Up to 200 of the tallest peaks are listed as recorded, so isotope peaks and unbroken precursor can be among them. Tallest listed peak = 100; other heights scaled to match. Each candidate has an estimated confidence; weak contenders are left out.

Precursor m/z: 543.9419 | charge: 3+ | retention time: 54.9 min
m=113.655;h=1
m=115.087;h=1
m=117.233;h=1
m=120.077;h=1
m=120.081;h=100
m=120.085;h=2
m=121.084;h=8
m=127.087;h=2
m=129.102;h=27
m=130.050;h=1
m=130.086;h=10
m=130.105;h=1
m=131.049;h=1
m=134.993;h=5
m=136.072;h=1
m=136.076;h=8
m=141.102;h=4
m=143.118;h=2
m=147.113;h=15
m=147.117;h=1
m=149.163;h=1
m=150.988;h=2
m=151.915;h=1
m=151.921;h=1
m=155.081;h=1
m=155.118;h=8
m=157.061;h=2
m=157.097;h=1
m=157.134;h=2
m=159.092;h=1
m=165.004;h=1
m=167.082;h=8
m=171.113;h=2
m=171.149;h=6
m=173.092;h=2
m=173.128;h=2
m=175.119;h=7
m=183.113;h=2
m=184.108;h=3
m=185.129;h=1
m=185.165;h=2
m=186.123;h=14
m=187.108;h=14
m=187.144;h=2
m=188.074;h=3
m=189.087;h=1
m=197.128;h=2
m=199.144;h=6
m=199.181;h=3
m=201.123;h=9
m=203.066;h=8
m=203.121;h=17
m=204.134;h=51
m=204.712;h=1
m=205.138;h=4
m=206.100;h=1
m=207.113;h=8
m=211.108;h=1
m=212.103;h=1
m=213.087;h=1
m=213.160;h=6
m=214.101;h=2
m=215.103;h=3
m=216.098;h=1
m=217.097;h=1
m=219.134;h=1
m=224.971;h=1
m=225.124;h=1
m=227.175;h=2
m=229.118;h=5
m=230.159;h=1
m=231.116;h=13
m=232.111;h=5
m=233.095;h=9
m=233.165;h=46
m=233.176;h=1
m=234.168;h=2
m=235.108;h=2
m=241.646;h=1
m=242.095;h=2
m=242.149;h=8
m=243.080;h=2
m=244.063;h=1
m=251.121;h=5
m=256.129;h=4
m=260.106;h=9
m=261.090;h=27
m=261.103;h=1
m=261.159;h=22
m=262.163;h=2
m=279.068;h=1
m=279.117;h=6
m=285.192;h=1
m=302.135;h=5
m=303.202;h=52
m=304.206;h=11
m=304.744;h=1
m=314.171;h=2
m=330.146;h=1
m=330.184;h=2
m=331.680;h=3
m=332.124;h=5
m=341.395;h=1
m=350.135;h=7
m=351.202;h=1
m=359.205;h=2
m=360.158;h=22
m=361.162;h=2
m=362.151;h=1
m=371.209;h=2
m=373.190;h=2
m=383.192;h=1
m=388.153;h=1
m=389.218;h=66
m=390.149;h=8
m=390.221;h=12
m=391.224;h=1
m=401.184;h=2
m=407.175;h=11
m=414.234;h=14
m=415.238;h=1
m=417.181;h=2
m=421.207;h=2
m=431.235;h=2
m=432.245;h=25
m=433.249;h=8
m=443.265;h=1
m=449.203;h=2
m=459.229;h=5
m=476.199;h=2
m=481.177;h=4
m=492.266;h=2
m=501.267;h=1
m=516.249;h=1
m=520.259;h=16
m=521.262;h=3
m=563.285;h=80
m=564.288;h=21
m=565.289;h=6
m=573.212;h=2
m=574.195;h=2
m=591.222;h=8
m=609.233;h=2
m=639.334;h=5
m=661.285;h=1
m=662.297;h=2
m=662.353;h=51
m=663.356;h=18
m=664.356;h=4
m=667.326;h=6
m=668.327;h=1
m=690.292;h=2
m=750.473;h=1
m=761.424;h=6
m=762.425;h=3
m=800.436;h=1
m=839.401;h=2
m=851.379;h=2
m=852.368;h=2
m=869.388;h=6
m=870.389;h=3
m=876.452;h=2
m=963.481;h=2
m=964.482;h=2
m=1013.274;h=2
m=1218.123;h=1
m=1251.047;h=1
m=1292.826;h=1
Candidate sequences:
1. FIQMFSDVVMEVGK	99%
Modifications: none | Monoisotopic mass: 1628.7942 Da | Explained intensity: 85% | Bond coverage: 12 of 13 | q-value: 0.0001 | Observed mass: 1628.804 Da | Residues the ladder does not order: F1-I2
Peaks accounted for: y_1 147.113, y_2 204.134, y_3 303.202, y_4 432.245, y_5 563.285, y_6 662.353, y_6 2+ 331.680, y_7 761.424, y_8 876.452, y_9 963.481, b_2 261.159, b_3 389.218, b_4 520.259, b_5 667.326, b_7 869.388, y_1-H2O 129.102, y_1-NH3 130.086, y_2-H2O 186.123, y_2-NH3 187.108, y_3-H2O 285.192, y_4-H2O 414.234, b_3-H2O 371.209, b_7-H2O 851.379, a_2 233.165, a_4 492.266, a_5 639.334, int(VG) 157.097, int(VV-CO) 171.149, int(VV) 199.144, int(EV-CO) 201.123, int(SD) 203.066, int(VM-CO) 203.121, int(FS-CO) 207.113, int(EV-H2O) 211.108, int(DV) 215.103, int(FS-H2O) 217.097, int(EV) 229.118, int(VM) 231.116, int(QM-CO) 232.111, int(ME-CO) 233.095, int(FS) 235.108, int(IQ) 242.149, int(ME-H2O) 243.080, int(MF-CO) 251.121, int(QM) 260.106, int(ME) 261.090, int(MF) 279.117, int(SDV) 302.135, int(DVV) 314.171, int(VVM) 330.184, int(FSD-H2O) 332.124, int(FSD) 350.135, int(VME) 360.158, int(IQM) 373.190, int(QMF) 407.175, int(MEVG) 417.181, int(FSDV) 449.203, int(VVME) 459.229, int(MFSD) 481.177, immonium F 120.081, immonium F isotope 121.084, y_1-H2O isotope 130.105, y_2 isotope 205.138, a_2 isotope 234.168, b_2 isotope 262.163, y_3 isotope 304.206, int(VME) isotope 361.162, b_3 isotope 390.221, b_3 2nd isotope 391.224, y_4-H2O isotope 415.238, y_4 isotope 433.249, b_4 isotope 521.262, y_5 isotope 564.288, y_5 2nd isotope 565.289, y_6 isotope 663.356, y_6 2nd isotope 664.356, b_5 isotope 668.327, y_7 isotope 762.425, b_7 isotope 870.389, y_9 isotope 964.482

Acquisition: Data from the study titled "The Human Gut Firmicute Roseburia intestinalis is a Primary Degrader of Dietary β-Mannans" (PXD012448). Species of origin: Roseburia intestinalis L1-82. Conditions of this sample: strain: L1-82; genome: PRJNA30005; medium: YCFA with 0.5% glucose; time: mid-exponential phase. Protease used: trypsin. Which instrument and fragmentation? Q Exactive and HCD.